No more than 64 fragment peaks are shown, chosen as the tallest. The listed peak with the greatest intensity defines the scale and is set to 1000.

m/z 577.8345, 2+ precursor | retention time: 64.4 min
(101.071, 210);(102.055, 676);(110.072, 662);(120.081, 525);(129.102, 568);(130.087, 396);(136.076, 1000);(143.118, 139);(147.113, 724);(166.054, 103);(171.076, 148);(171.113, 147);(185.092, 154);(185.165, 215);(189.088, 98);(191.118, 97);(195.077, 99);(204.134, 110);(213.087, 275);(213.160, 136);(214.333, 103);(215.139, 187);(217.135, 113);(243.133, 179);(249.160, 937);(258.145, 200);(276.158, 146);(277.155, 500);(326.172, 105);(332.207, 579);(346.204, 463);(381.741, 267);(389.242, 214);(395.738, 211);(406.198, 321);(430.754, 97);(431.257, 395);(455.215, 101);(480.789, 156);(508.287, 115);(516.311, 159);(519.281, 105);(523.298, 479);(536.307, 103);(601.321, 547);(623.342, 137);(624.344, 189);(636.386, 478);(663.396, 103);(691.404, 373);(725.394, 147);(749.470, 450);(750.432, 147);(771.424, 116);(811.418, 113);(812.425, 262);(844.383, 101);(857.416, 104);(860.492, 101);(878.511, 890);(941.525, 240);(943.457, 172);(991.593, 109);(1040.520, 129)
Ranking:
1. YLELLGYRK, 99%
Calculated mass: 1153.6495 Da
Error: +4.2 ppm
Explained intensity: 44%
Backbone bonds with an ion: 6 of 8
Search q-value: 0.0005
Source protein: Protein transport protein Sec31A (Sec31a, Q3UPL0)
Position in protein: 488-496
Protein's organism: Mus musculus
Neutral mass: 1153.654 Da
Order taken from the database: G6-R8
Fragment matches:
(101.071, 210) "?";(102.055, 676) "Imm-E";(110.072, 662) "?";(120.081, 525) "?";(129.102, 568) "y1-H2O";(130.087, 396) "y1-NH3";(136.076, 1000) "Imm-Y";(143.118, 139) "?";(147.113, 724) "y1";(166.054, 103) "?";(171.076, 148) "?";(171.113, 147) "?";(185.092, 154) "?";(185.165, 215) "?";(189.088, 98) "?";(191.118, 97) "?";(195.077, 99) "?";(204.134, 110) "?";(213.087, 275) "?";(213.160, 136) "?";(214.333, 103) "?";(215.139, 187) "?";(217.135, 113) "?";(243.133, 179) "?";(249.160, 937) "a2";(258.145, 200) "?";(276.158, 146) "?";(277.155, 500) "b2";(326.172, 105) "?";(332.207, 579) "?";(346.204, 463) "?";(381.741, 267) "?";(389.242, 214) "?";(395.738, 211) "?";(406.198, 321) "b3";(430.754, 97) "y7-H2O++";(431.257, 395) "?";(455.215, 101) "?";(480.789, 156) "?";(508.287, 115) "?";(516.311, 159) "?";(519.281, 105) "b4";(523.298, 479) "y4";(536.307, 103) "?";(601.321, 547) "?";(623.342, 137) "?";(624.344, 189) "?";(636.386, 478) "y5";(663.396, 103) "?";(691.404, 373) "?";(725.394, 147) "?";(749.470, 450) "y6";(750.432, 147) "?";(771.424, 116) "?";(811.418, 113) "?";(812.425, 262) "?";(844.383, 101) "?";(857.416, 104) "?";(860.492, 101) "y7-H2O";(878.511, 890) "y7";(941.525, 240) "?";(943.457, 172) "?";(991.593, 109) "y8";(1040.520, 129) "?"
Probable co-eluting peptide: LGRLNHVAVAVPDLEK/3 at m/z 577.67, with b2 171.113, y2 276.158, y3 389.242, y5 601.321, b6 691.404, y7 771.424, y9 941.525

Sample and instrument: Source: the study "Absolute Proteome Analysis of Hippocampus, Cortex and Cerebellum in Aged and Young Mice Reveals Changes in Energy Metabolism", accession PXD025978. Sample: Mus musculus. Proteolysis was carried out with trypsin. Acquisition: HCD on Q Exactive HF.